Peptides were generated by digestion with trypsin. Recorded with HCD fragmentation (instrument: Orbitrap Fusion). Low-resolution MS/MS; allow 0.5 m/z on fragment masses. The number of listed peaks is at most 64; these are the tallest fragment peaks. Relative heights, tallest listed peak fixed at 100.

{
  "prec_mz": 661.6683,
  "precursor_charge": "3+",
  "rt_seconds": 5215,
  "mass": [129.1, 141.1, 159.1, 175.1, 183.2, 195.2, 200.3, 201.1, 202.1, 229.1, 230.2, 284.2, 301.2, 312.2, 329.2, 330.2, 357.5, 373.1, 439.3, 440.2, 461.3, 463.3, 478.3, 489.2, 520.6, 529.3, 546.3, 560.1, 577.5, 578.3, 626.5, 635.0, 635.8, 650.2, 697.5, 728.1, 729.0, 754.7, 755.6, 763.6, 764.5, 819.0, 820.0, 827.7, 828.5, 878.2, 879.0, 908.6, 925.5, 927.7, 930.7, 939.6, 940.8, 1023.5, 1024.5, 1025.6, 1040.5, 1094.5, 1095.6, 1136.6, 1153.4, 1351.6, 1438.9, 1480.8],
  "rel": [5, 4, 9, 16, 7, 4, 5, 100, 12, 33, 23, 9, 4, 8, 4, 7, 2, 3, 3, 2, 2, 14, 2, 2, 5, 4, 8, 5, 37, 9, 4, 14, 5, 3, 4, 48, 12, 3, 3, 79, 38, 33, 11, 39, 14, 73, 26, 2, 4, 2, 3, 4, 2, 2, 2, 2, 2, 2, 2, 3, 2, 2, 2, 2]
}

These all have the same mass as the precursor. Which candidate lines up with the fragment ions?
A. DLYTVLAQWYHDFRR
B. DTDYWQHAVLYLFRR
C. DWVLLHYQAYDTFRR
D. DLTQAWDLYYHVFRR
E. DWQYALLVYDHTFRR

DLTQAWDLYYHVFRR, candidate D.

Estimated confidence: 0.99
Peak labels: 175.1 -> y1 | 478.3 -> y3 | 439.3 -> y6²⁺ | 1040.5 -> y7 | 635.0 -> y9²⁺ | 728.1 -> y10²⁺ | 763.6 -> y11²⁺ | 827.7 -> y12²⁺ | 878.2 -> y13²⁺ | 229.1 -> b2 | 330.2 -> b3 | 529.3 -> b5 | 461.3 -> y3-NH3 | 1023.5 -> y7-NH3 | 1136.6 -> y8-NH3 | 312.2 -> b3-H2O | 463.3 -> b8-H2O²⁺ | 201.1 -> a2 | 577.5 -> y4 or y8²⁺ | 159.1 -> imm. W